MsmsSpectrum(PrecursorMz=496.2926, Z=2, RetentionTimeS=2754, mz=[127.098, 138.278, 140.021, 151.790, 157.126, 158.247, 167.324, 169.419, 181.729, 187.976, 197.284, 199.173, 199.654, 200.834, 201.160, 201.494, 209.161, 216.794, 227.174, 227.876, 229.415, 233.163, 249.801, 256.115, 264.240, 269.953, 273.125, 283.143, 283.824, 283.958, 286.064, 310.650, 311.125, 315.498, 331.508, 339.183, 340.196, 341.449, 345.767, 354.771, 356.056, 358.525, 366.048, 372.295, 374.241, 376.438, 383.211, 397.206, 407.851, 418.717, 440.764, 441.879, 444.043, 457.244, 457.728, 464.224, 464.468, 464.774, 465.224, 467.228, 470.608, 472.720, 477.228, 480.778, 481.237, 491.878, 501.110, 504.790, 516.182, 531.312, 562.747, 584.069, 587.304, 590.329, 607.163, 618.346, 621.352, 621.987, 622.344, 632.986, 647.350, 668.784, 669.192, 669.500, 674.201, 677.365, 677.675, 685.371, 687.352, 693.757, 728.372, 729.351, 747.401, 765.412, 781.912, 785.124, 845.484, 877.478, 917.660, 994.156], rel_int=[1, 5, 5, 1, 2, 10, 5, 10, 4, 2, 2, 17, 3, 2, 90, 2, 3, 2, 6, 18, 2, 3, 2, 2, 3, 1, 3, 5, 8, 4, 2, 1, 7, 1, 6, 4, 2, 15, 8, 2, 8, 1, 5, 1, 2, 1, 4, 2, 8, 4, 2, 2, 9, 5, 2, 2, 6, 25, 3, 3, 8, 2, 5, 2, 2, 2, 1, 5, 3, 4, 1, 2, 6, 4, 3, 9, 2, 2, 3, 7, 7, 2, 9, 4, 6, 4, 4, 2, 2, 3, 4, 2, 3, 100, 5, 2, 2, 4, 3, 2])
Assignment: LIFSGN[Deamidated]LVK
Confidence in the match: 80%
Next best: something else (20%)
Peak identities: b2-H2O at 209.161, b2 at 227.174, b3 at 374.241, y7²⁺ at 383.211, y5 at 531.312, y6 at 618.346, y7-H2O at 747.401, y7 at 765.412, b8 at 845.484

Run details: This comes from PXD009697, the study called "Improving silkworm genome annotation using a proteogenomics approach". The sample was prepared from Bombyx mori. The enzyme used for digestion was trypsin. The peptides were measured on LTQ Orbitrap.